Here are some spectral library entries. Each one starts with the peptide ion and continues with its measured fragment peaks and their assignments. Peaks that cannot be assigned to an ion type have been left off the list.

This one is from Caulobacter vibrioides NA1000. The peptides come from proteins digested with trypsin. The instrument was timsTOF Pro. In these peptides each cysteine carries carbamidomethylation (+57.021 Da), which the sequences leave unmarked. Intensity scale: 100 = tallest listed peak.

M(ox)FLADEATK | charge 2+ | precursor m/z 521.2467
248.157	7	y2
267.114	28	a2
295.107	10	b2
344.194	4	b3-CH4SO
380.197	4	a3
387.150	7	int ADEA
390.179	4	b3-H2O
408.192	25	b3
430.228	6	y4-H2O
448.239	24	y4
512.736	9	precursor-NH3²⁺
545.255	5	y5-H2O
563.266	24	y5
616.283	3	y6-H2O
634.303	100	y6
659.303	3	b6-CH4SO
729.367	4	y7-H2O
730.338	11	b7-CH4SO
747.384	86	y7
894.467	4	y8
1041.490	15	precursor
Estimated confidence: 0.99

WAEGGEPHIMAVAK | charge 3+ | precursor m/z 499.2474
385.223	39	y7²⁺
433.742	21	y8²⁺
489.766	13	y9-NH3²⁺
526.777	15	y10²⁺
555.290	43	y11²⁺
610.802	32	y12-H2O²⁺
619.815	26	y12²⁺
632.378	48	y6
649.350	23	int PHIMAV
655.326	51	y13²⁺
866.482	22	y8
1109.575	100	y11
Estimated confidence: 0.99